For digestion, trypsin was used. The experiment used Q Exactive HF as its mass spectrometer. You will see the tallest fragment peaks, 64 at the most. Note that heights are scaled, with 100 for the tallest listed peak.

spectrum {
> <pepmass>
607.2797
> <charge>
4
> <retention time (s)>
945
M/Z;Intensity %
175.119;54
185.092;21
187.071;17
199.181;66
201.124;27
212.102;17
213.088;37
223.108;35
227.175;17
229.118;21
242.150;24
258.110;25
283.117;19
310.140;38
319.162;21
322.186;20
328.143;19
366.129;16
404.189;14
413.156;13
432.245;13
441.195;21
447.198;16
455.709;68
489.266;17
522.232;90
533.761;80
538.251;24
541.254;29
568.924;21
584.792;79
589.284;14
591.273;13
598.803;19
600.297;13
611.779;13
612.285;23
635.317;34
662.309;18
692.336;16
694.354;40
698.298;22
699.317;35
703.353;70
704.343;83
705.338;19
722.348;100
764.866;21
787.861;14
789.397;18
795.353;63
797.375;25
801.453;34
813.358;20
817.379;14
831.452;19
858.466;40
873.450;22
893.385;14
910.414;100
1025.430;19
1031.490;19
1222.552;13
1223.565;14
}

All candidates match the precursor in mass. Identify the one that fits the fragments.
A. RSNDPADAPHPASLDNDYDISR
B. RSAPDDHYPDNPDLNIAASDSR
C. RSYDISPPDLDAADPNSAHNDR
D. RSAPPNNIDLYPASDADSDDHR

(C)
Matched b and y ions by option: 1 for A, 1 for B, 12 for C and 1 for D.

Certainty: firm, 99%
Annotated peaks:
m/z 175.119: y1
m/z 185.092: int SP
m/z 187.071: int DA
m/z 201.124: int IS
m/z 212.102: int PN
m/z 213.088: int PD
m/z 229.118: int DI
m/z 258.110: int DAA
m/z 310.140: int PPD
m/z 366.129: int SYD
m/z 404.189: y3
m/z 441.195: int PDLD
m/z 447.198: y8-NH3++
m/z 455.709: y8++
m/z 522.232: b4
m/z 538.251: int PPDLD
m/z 541.254: y4
m/z 568.924: y16+++
m/z 612.285: y5
m/z 635.317: b5
m/z 692.336: b13-H2O++
m/z 694.354: a6
m/z 699.317: y6
m/z 704.343: b6-H2O
m/z 722.348: b6
m/z 795.353: y7-H2O
m/z 813.358: y7
m/z 893.385: y8-NH3
m/z 910.414: y8